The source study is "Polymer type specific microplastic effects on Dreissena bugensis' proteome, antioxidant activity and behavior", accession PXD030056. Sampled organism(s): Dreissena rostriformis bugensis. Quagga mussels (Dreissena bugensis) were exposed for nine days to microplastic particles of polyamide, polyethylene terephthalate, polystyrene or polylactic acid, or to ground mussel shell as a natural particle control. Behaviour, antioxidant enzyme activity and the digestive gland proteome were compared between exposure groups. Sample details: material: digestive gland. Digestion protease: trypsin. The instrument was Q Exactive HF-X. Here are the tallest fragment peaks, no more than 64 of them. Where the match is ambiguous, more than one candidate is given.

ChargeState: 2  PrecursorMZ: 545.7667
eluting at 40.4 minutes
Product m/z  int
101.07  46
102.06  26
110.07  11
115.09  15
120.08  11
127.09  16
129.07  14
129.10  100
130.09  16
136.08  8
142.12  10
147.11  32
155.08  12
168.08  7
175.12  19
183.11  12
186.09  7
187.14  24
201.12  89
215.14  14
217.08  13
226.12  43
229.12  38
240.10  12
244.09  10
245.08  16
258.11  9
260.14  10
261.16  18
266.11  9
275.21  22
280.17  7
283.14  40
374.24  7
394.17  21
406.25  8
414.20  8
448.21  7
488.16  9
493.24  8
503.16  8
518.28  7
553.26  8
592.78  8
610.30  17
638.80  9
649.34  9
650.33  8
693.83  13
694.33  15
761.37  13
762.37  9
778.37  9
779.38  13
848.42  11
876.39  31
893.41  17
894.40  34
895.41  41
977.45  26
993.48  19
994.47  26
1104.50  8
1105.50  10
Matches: {"ITDEEELNK": "confident, 99%"}
Mods: none | Formula: C45H75N11O20 | Theoretical neutral mass: 1089.5190 Da | Precursor error: -0.1 ppm | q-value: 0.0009 | Observed mass: 1089.519 Da
Marked peaks:
102.06  immonium E
129.10  y1-H2O
130.09  y1-NH3
147.11  y1
187.14  a2
215.14  b2
261.16  y2
374.24  y3
761.37  y6
876.39  y7
977.45  y8
Probably mixed in: VEQGPQVDEDQMKK (3+, m/z 544.26): b2 229.12, y2 275.21, y3 406.25, b4 414.20, y5 649.34, y6 778.37, y7 893.41